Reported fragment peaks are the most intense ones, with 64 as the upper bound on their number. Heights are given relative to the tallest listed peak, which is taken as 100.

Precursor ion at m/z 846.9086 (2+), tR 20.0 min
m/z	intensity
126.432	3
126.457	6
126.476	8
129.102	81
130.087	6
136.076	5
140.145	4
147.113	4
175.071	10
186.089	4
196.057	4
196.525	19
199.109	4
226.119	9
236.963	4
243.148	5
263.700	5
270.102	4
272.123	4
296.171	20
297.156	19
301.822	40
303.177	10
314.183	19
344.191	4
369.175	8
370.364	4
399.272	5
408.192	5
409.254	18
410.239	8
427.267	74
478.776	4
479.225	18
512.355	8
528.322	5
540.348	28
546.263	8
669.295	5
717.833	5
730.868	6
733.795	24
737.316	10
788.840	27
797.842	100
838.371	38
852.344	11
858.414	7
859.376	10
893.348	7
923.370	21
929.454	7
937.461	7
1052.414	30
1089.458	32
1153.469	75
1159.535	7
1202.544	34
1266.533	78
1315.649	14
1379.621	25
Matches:
- ANKIITEADEEAM(ox)NK, probability 99%
Formula: C69H117N19O28S | Calculated mass: 1691.8036 Da | Intensity explained: 54% | Bond coverage: 11 of 14 | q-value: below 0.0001 | Precursor neutral mass: 1691.803 Da
Identified fragments:
126.432	3	unassigned
126.457	6	unassigned
126.476	8	unassigned
129.102	81	y1-H2O
130.087	6	y1-NH3
136.076	5	unassigned
140.145	4	unassigned
147.113	4	y1
175.071	10	unassigned
186.089	4	b2
196.057	4	unassigned
196.525	19	unassigned
199.109	4	unassigned
226.119	9	unassigned
236.963	4	unassigned
243.148	5	unassigned
263.700	5	unassigned
270.102	4	unassigned
272.123	4	unassigned
296.171	20	b3-H2O
297.156	19	b3-NH3
301.822	40	unassigned
303.177	10	unassigned
314.183	19	b3
344.191	4	y3-CH4SO
369.175	8	unassigned
370.364	4	unassigned
399.272	5	a4
408.192	5	y3
409.254	18	b4-H2O
410.239	8	b4-NH3
427.267	74	b4
478.776	4	unassigned
479.225	18	y4
512.355	8	a5
528.322	5	unassigned
540.348	28	b5
546.263	8	unassigned
669.295	5	unassigned
717.833	5	unassigned
730.868	6	unassigned
733.795	24	unassigned
737.316	10	y6
788.840	27	unassigned
797.842	100	unassigned
838.371	38	unassigned
852.344	11	y7
858.414	7	unassigned
859.376	10	y8-CH4SO
893.348	7	unassigned
923.370	21	y8
929.454	7	unassigned
937.461	7	unassigned
1052.414	30	y9
1089.458	32	unassigned
1153.469	75	y10
1159.535	7	unassigned
1202.544	34	unassigned
1266.533	78	y11
1315.649	14	unassigned
1379.621	25	y12

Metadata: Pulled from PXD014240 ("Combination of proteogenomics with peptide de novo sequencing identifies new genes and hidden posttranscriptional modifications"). The sample was prepared from Sordaria macrospora. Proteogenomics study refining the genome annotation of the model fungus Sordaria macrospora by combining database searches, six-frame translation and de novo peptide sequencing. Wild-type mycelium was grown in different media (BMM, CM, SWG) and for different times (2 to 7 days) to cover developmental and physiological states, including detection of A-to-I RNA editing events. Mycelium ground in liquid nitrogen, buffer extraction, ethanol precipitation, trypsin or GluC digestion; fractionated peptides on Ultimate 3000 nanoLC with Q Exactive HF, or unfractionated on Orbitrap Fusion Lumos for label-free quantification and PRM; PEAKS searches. Experimental condition: strain: R19027 (wild type); genotype: wild type; genome: PRJNA391581; material: mycelium; time: 7 days; medium: BMM liquid medium; method: trypsin digestion, pH 8. Protease used: trypsin.